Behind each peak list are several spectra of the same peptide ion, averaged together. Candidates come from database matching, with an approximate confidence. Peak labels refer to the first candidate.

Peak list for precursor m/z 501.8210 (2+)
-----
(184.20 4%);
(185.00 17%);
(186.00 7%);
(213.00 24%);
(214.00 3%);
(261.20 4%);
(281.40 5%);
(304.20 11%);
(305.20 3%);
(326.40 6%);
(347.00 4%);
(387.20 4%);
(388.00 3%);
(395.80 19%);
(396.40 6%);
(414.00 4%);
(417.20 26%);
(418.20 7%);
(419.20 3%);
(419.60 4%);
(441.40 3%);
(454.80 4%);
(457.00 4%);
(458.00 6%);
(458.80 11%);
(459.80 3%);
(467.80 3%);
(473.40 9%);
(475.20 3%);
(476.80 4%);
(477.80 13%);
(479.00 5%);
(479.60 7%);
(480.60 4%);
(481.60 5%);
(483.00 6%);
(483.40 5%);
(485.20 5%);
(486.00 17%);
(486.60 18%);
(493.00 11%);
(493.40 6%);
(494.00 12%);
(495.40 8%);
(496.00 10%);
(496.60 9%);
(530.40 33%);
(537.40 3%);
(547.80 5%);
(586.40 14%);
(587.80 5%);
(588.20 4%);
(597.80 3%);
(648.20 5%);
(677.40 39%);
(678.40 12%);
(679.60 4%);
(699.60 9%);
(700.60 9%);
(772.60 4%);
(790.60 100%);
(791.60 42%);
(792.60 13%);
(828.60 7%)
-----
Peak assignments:
304.20 → y2 +ER
417.20 → y3 +I
530.40 → y4 +L
677.40 → y5 +F
790.60 → y6 +I
395.80 → y6++
213.00 → b2 +LV
326.40 → b3 +I
473.40 → b4 +F
586.40 → b5 +L
699.60 → b6 +I
828.60 → b7 +E
772.60 → y6-H2O
185.00 → a2
493.00 → precursor-H2O++
418.20 → y3 13C
678.40 → y5 13C
791.60 → y6 13C
Peptide call: LVIFLIER (99%)
Modifications: none
Matched intensity: 59%
Backbone bonds with an ion: 6 of 7

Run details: Sample organism: Danio rerio. The spectra were recorded with CID fragmentation. Low-resolution MS/MS; allow 0.5 m/z on fragment masses.